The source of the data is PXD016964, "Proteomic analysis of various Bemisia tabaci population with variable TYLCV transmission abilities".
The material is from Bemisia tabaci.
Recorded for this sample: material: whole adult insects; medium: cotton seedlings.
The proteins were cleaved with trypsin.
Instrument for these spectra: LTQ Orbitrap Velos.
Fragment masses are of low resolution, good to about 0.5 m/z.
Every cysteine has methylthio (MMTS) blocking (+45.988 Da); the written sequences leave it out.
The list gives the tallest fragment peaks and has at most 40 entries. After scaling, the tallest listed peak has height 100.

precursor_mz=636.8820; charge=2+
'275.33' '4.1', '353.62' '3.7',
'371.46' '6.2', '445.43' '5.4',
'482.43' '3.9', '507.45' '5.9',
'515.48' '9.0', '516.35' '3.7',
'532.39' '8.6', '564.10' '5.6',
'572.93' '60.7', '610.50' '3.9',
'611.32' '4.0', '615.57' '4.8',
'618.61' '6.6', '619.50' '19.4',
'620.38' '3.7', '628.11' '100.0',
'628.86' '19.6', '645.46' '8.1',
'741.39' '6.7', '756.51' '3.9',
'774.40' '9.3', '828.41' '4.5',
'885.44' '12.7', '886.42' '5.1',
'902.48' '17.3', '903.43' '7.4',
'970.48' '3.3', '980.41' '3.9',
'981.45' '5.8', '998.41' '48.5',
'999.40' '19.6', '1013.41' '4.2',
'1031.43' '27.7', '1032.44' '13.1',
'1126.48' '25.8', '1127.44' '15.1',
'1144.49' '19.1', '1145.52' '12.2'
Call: KLEQELSGLKK
Confidence: confident, 99%
Modifications: none
Formula: C56H101N15O18
Matched intensity: 83%
Backbone bonds with an ion: 10 of 10
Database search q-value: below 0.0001
Protein: Myosin heavy chain, muscle (BEMITA_LOCUS1370, A0A9P0A0Z4)
Organism: Bemisia tabaci
Observed mass: 1271.749 Da
Ions assigned: 275.33: y2+, 445.43: y4+, 532.39: y5+, 572.93: y10++, 611.32: b5-NH3+, 628.11: precursor-H2O++, 645.46: y6+, 741.39: b6+, 756.51: y7-H2O+, 774.40: y7+, 828.41: b7+, 885.44: b8+, 886.42: b8+ isotope, 902.48: y8+, 903.43: y8+ isotope, 970.48: a9+, 980.41: b9-H2O+, 981.45: b9-NH3+, 998.41: b9+, 999.40: b9+ isotope, 1013.41: y9-H2O+, 1031.43: y9+, 1032.44: y9+ isotope, 1126.48: b10+, 1127.44: b10+ isotope, 1144.49: y10+, 1145.52: y10+ isotope